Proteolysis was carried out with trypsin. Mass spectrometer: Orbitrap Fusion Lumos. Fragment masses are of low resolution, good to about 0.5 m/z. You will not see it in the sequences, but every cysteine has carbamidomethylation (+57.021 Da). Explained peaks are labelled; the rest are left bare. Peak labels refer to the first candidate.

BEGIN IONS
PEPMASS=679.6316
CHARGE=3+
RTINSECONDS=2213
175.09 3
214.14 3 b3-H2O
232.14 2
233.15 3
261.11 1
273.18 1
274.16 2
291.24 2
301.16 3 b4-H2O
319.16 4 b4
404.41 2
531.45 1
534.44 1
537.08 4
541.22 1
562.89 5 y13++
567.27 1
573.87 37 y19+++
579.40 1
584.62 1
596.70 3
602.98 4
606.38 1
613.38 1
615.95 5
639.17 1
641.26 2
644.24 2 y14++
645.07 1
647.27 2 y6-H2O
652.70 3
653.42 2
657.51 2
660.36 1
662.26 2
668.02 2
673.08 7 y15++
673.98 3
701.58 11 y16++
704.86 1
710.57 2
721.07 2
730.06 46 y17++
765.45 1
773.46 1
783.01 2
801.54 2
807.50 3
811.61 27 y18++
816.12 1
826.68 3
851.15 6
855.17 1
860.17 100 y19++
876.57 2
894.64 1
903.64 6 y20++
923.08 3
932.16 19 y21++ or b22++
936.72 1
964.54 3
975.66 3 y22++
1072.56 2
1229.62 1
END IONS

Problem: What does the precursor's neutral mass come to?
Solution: Computed: 2035.873 Da. Method: (m/z − 1.00728) × 3.

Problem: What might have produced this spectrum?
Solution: SSGSPYGGGYGSGGGSGGYGGRR, very high

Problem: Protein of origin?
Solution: Heterogeneous nuclear ribonucleoprotein A3 isoform X1 (HNRNPA3, A0ABM5EU15), residues 353 to 375.

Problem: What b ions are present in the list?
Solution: b4.

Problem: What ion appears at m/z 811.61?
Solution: mz=811.61; ion=y18++; description=the last 18 residues (YGGGYGSGGGSGGYGGRR), charge 2+